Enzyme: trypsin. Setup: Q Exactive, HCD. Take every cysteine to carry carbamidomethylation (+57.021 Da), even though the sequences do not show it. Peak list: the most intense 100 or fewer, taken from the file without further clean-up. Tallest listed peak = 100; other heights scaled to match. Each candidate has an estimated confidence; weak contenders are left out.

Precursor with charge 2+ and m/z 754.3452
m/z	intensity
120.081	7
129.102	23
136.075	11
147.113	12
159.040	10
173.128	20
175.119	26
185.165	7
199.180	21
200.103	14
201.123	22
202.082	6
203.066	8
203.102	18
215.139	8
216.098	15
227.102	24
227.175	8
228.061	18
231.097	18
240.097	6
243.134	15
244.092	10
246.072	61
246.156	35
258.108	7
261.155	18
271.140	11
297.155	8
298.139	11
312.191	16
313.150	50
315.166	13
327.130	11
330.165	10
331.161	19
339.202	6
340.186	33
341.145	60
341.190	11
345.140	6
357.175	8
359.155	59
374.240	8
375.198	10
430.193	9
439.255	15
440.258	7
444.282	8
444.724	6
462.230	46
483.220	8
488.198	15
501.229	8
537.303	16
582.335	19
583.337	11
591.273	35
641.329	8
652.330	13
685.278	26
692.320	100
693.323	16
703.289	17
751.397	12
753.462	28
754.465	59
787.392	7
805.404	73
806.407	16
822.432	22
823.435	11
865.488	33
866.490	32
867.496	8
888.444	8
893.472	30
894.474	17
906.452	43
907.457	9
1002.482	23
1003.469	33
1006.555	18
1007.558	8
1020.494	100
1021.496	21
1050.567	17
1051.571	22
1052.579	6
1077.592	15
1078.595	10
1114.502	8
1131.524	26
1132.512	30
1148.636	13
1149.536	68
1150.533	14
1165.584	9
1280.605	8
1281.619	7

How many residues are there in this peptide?
13 residues.

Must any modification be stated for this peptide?
Yes, namely carbamylation on the N-terminus.

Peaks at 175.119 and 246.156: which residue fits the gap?
gap=71.037; residue=alanine (A); residue mass=71.037

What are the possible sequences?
{"(carb)-DSLENTLTESEAR": 0.85, "other": 0.15}

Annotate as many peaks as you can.
692.320 -> y6, 1020.494 -> y9, 805.404 -> y7, 1149.536 -> y10, 246.072 -> b2, 341.145 -> b3-H2O, 359.155 -> b3, 462.230 -> y4, 906.452 -> y8, 591.273 -> y5, 246.156 -> y2, 1003.469 -> y9-NH3, 1132.512 -> y10-NH3, 685.278 -> b6-H2O, 175.119 -> y1, 1131.524 -> y10-H2O, 1002.482 -> y9-H2O, 201.123 -> internal-SL, 1021.496 -> y9 M+1, 173.128 -> internal-SL-CO, 331.161 -> a3, 231.097 -> internal-TE, 203.102 -> internal-TE-CO, 228.061 -> b2-H2O, 703.289 -> b6, 693.323 -> y6 M+1, 806.407 -> y7 M+1, 243.134 -> internal-LE, 216.098 -> internal-NT, 488.198 -> b4, 1150.533 -> y10 M+1, 327.130 -> internal-ENT-H2O, 330.165 -> internal-SLE, 375.198 -> y3, 159.040 -> b1, 244.092 -> internal-EN, 907.457 -> y8 M+1, 215.139 -> internal-TL, 888.444 -> y8-H2O, 357.175 -> internal-LEN, 787.392 -> y7-H2O, 444.724 -> y8-H2O^2, 345.140 -> internal-ENT